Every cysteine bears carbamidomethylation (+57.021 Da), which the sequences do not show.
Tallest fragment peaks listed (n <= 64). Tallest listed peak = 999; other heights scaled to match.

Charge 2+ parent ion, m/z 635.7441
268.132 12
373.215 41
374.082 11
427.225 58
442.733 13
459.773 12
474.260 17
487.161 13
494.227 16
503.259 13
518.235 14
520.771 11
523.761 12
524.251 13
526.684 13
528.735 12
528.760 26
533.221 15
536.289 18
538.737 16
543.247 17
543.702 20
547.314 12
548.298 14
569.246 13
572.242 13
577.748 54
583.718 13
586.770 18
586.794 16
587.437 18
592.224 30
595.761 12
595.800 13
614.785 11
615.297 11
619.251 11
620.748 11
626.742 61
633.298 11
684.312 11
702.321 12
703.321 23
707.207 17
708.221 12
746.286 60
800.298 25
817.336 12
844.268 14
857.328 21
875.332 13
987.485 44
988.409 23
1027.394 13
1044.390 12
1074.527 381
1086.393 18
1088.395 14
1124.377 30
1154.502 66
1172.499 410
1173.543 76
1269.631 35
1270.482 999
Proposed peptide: SPLEHS(ph)S(ph)PEK, probability 99%
Calculated monoisotopic mass: 1269.4680 Da
Backbone bonds with an ion: 7 of 9
Protein match: Unconventional myosin-IXb (MYO9B, Q13459)
Peak identities: 373.215 y3; 427.225 b4; 487.161 y7++; 543.247 y9-H3PO4++; 543.702 y8++; 583.718 y9-NH3++; 592.224 y9++; 626.742 precursor-H2O++; 633.298 b6-H3PO4; 707.207 y5; 746.286 y6-H3PO4; 800.298 b7-H3PO4; 844.268 y6; 875.332 y7-H3PO4; 988.409 y8-H3PO4; 1086.393 y8; 1124.377 b9; 1270.482 precursor

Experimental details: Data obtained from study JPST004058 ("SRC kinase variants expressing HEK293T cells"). Sample: Homo sapiens. Sample details: strain: HEK293T; material: cell lysate; extract: TiO2 phosphopeptide enrichment. The digest was prepared with trypsin.